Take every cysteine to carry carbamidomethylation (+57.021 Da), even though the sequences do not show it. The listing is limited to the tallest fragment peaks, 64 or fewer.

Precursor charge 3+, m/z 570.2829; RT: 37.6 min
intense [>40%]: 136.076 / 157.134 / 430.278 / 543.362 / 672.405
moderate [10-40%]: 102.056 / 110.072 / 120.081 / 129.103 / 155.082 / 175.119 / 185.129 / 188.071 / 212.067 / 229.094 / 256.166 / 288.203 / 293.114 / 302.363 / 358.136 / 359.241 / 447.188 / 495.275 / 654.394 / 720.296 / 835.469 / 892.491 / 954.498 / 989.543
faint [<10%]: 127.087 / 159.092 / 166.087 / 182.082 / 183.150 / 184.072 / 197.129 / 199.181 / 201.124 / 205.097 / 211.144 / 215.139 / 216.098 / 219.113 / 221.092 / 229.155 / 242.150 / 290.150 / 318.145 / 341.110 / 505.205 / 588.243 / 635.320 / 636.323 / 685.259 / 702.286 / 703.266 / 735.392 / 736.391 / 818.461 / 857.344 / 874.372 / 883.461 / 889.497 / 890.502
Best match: NNEFTNPGYELAALR, firm, 99%
Modifications: none | Chemical formula: C75H113N21O25 | Calculated mass: 1707.8216 Da | Error: +3.1 ppm | Matched intensity: 78%
Fragment matches:
102.056,immonium E
120.081,immonium F
127.087,int. PG-CO
136.076,immonium Y
155.082,int. PG
157.134,int. LA-CO
175.119,y1
185.129,int. LA
212.067,b2-NH3
216.098,int. TN
221.092,int. GY
229.094,b2
256.166,int. LAA
288.203,y2
293.114,int. YE
318.145,int. PGY
341.110,b3-NH3
358.136,b3
359.241,y3
430.278,y4
447.188,int. PGYE
495.275,y9(2+)
505.205,b4
543.362,y5
588.243,b5-H2O
654.394,y6-H2O
672.405,y6
702.286,b6-H2O
703.266,b6-NH3
720.296,b6
835.469,y7
857.344,b8-NH3
874.372,b8
892.491,y8
989.543,y9

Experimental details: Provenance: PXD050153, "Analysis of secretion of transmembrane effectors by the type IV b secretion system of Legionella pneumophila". The specimen is from Legionella pneumophila. Cleaved with trypsin. The instrument in this experiment was Q Exactive; ions were fragmented by HCD.